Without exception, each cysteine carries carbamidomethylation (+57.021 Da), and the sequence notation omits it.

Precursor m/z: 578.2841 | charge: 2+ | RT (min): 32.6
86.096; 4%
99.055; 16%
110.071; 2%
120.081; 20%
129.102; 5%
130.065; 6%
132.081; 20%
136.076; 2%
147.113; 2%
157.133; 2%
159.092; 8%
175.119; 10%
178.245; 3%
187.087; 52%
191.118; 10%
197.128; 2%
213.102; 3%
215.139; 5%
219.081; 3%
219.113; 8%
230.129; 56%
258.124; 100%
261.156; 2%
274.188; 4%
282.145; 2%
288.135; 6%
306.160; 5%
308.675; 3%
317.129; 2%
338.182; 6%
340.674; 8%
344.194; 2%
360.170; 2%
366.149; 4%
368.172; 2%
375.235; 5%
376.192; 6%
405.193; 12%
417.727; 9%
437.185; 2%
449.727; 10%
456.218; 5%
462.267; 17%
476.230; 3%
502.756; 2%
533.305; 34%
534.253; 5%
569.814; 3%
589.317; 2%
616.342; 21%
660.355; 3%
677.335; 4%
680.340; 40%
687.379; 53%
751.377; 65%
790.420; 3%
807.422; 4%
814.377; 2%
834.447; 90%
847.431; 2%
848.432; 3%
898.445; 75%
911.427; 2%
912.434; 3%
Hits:
  AWFAM(+15.99)ASTVR (confident)
Modifications: oxidation on M5; Chemical formula: C52H78N14O14S; Theoretical neutral mass: 1154.5543 Da; Precursor error: -0.5 ppm; Matched intensity: 78%; Bond coverage: 8 of 9; Measured neutral mass: 1154.554 Da
Annotated peaks:
y1 +R	175.12
y2 +V	274.19
y3 +T	375.24
y4 +S	462.27
y5 +A	533.31
y6 +M(+15.99)	680.34
y6 2+	340.67
y7 +A	751.38
y7 2+	376.19
y8 +F	898.45
y8 2+	449.73
b2 +AW	258.12
b3 +F	405.19
b4 +A	476.23
y6-CH4SO	616.34
y6-CH4SO 2+	308.68
y7-CH4SO	687.38
y7-CH4SO 2+	344.19
y8-CH4SO	834.45
y8-CH4SO 2+	417.73
y9-NH3 2+	534.25
a2	230.13
FA-CO internal	191.12
AM(+15.99) internal	219.08
FA internal	219.11
FAM(+15.99) internal	366.15
FAM(+15.99)A internal	437.19
Imm-F	120.08
Imm-W	159.09

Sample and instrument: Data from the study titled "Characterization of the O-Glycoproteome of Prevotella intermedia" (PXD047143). The sample analysed here came from Prevotella intermedia ATCC 25611 = DSM 20706. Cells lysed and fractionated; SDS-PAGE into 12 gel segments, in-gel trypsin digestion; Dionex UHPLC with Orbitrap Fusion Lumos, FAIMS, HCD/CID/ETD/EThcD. The protein sample was treated with trypsin for digestion. The measurements were made on Orbitrap Fusion Lumos.